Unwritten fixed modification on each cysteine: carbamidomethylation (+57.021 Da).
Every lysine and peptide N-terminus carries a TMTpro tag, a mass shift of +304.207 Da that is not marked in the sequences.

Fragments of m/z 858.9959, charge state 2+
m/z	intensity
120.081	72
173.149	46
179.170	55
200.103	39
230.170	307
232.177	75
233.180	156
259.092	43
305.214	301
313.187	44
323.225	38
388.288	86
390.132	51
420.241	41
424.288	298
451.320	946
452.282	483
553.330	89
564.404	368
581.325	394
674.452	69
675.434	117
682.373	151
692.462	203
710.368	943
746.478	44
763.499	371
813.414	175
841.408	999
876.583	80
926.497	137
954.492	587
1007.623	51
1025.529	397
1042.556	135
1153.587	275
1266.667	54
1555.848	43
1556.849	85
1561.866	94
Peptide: FEEMIAQIK [confident]
Modifications: only the fixed ones | Formula: C66[13C]14H131N13[15N]4O21S | Monoisotopic mass: 1715.9777 Da | Mass error: -0.3 ppm | Cleavages seen: 8 of 8 | Protein match: T-complex protein 1 subunit epsilon (Cct5, Q68FQ0) | Residues: 285-293 | Taxon: Rattus norvegicus | Precursor neutral mass: 1715.977 Da
Peak assignments: 841.41 is b4 | 451.32 is y1 | 710.37 is b3 | 954.49 is b5 | 452.28 is b1 | 1025.53 is b6 | 581.33 is b2 | 763.50 is y4 | 564.40 is y2 | 305.21 is tag ion | 424.29 is a1 | 1153.59 is b7 | 692.46 is y3 | 813.41 is a4 | 682.37 is a3 | 926.50 is a5 | 675.43 is y3-NH3 | 553.33 is a2 | 876.58 is y5 | 120.08 is imm. F | 674.45 is y3-H2O | 1266.67 is b8 | 1007.62 is y6 | 390.13 is int(EEM) | 313.19 is int(IAQ) | 746.48 is y4-NH3 | 259.09 is int(EE) | 200.10 is int(AQ)

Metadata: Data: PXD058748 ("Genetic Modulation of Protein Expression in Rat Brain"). Organism of origin: Rattus norvegicus. Sample conditions: material: whole brain. The digesting enzyme was trypsin. The peptide ions were fragmented by HCD; the mass spectrometer was Orbitrap Fusion.